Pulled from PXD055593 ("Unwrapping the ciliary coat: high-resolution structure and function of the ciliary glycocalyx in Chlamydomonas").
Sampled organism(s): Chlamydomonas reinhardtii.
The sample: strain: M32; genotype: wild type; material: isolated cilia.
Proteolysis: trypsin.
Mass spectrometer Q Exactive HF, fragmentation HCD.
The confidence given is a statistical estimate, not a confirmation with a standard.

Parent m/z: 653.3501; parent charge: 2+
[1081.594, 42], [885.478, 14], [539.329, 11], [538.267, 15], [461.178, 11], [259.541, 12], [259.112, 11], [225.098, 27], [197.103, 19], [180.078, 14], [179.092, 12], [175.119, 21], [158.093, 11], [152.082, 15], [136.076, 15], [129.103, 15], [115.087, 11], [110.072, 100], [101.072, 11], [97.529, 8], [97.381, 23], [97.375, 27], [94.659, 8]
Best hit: HSPVTSSAPGPLR
Confidence: 90%
Elemental formula: C56H92N18O18
Species: Chlamydomonas reinhardtii
Peaks accounted for:
[1081.594, 42] [y11], [885.478, 14] [y9], [539.329, 11] [y5], [538.267, 15] [n/a], [461.178, 11] [n/a], [259.541, 12] [n/a], [259.112, 11] [n/a], [225.098, 27] [b2], [197.103, 19] [a2], [180.078, 14] [n/a], [179.092, 12] [n/a], [175.119, 21] [y1], [158.093, 11] [y1-NH3], [152.082, 15] [n/a], [136.076, 15] [n/a], [129.103, 15] [n/a], [115.087, 11] [n/a], [110.072, 100] [imm H], [101.072, 11] [n/a], [97.529, 8] [n/a], [97.381, 23] [n/a], [97.375, 27] [n/a], [94.659, 8] [n/a]